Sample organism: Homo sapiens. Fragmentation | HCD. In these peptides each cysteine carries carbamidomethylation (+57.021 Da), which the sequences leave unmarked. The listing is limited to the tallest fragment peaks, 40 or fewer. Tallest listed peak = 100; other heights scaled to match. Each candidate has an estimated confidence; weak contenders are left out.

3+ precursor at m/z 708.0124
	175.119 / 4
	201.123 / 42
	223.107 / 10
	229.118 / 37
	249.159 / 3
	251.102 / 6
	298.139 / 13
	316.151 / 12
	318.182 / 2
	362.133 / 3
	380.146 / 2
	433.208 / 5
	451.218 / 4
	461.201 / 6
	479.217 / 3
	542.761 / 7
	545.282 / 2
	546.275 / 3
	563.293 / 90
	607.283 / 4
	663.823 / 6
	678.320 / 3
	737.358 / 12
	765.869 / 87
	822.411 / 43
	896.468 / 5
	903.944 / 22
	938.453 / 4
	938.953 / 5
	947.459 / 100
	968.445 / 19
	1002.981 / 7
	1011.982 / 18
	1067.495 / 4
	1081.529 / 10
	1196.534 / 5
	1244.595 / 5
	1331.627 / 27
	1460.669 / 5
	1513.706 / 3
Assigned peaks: [(175.119, "y1"), (563.293, "y5"), (678.320, "y6"), (542.761, "y9 2+"), (607.283, "y10 2+"), (663.823, "y11 2+"), (737.358, "y12 2+"), (765.869, "y13 2+"), (822.411, "y14 2+"), (903.944, "y15 2+"), (947.459, "y16 2+"), (1011.982, "y17 2+"), (229.118, "b2"), (316.151, "b3"), (479.217, "b4"), (545.282, "y5-H2O"), (1067.495, "y9-NH3"), (1196.534, "y10-NH3"), (1513.706, "y13-NH3"), (938.453, "y16-H2O 2+"), (938.953, "y16-NH3 2+"), (1002.981, "y17-H2O 2+"), (298.139, "b3-H2O"), (461.201, "b4-H2O"), (201.123, "a2"), (451.218, "a4"), (223.107, "SY-CO internal"), (251.102, "SY internal"), (318.182, "IGF internal"), (362.133, "ESY-H2O internal"), (380.146, "ESY internal")]
What it could be:
- VESYIGFIESYRDPFGSR [0.99]
Modified residues: none
Elemental formula: C97H140N24O30
Monoisotopic mass: 2121.0167 Da
Mass error: -0.6 ppm
Share of listed intensity explained: 88%
Cleavages seen: 12 of 17
Species: Homo sapiens